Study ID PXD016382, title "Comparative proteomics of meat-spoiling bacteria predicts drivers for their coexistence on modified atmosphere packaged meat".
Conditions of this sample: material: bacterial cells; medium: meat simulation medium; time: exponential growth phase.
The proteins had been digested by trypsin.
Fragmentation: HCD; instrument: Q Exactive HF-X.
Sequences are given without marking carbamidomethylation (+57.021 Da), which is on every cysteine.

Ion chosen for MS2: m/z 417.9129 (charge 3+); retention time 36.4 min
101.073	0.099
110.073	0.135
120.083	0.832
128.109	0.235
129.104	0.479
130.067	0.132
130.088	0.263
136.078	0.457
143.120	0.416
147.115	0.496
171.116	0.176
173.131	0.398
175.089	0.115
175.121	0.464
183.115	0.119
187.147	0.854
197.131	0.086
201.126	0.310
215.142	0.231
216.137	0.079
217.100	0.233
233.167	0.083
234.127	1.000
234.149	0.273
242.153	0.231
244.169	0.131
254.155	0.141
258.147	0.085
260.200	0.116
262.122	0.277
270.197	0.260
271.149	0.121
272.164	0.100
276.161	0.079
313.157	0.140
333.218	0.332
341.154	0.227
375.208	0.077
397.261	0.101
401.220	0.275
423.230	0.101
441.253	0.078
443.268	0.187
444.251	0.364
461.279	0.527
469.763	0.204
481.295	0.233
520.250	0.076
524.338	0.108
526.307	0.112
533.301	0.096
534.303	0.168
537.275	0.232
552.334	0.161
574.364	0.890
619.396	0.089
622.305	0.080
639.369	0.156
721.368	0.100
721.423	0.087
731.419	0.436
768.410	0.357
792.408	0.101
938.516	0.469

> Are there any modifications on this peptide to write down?
None.

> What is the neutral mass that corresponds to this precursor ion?
First m/z − 1.00728, then × 3: 1250.717 Da.

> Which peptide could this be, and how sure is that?
#1 VTIGIENQHIK	99%

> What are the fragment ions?
y1: 147.115
y2: 260.200
y3: 397.261
y5: 639.369
y6: 768.410
y7^2+: 441.253
y8: 938.516
y8^2+: 469.763
y9^2+: 526.307
b2: 201.126
y1-18: 129.104
y1-17: 130.088
b2-18: 183.115
a2: 173.131
TIG-18 internal: 254.155
TIG internal: 272.164
immonium Q: 101.073
immonium H: 110.073
Likely co-fragmented peptide: RLPNAYNFEK, 3+, precursor 417.89. Ions: b2 270.197, y2 276.161, y3 423.230, b4 481.295, y4 537.275, b5 552.334